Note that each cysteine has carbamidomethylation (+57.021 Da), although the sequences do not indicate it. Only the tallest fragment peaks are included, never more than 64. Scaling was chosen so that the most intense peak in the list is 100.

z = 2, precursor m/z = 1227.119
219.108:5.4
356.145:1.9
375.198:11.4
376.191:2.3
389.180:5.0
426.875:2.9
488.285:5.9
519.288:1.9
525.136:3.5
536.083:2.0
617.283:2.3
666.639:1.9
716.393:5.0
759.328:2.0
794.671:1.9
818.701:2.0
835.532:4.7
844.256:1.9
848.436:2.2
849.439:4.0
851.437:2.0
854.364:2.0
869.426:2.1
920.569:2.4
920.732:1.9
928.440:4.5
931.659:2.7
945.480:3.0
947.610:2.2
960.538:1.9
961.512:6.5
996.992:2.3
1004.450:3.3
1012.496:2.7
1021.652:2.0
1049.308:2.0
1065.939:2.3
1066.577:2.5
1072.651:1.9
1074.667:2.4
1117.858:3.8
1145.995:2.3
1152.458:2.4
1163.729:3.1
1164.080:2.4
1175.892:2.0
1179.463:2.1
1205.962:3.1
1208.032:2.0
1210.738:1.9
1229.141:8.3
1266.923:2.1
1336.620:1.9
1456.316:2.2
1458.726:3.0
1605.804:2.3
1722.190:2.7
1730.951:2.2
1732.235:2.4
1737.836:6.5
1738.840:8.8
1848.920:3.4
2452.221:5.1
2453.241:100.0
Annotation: {"519.288": "y5", "848.436": "y8", "961.512": "y9", "1737.836": "y17", "869.426": "y17++", "375.198": "b3", "488.285": "b4", "716.393": "b6", "1605.804": "b15", "2453.241": "precursor", "1738.840": "y17 M+1"}
Peptide candidates:
#1 FLNIIDPGAYTESALPMTAAMVK (90%)
PTMs: none
Matched intensity: 51%
Bonds covered: 6 of 22
Source protein: Phosphate transport system permease protein (pstC2, Q9HS11)
Location: 252-274
Protein's organism: Halobacterium salinarum
Observed mass: 2452.223 Da
Order taken from the database: F1-N3, I5-D6, P7-A14, P16-T18, A19-K23

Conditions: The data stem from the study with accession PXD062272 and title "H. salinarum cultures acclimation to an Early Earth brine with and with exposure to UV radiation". Material from Halobacterium salinarum NRC-1 was analysed. The study tests whether acclimation of Halobacterium salinarum to Early Earth and Mars analogue brines changes cell envelope composition and affects how well envelope proteins survive UV irradiation in brine. Cell envelope extracts from control and brine-acclimated cultures were incubated in a chaotropic brine (E2), with or without UV exposure, and their proteins were profiled by LC-MS/MS. The sample: strain: NRC-1; material: cell envelope extract; extract: cell envelope proteins, tryptic digest. Proteolytic enzyme: trypsin. Mass spectrometer: maXis.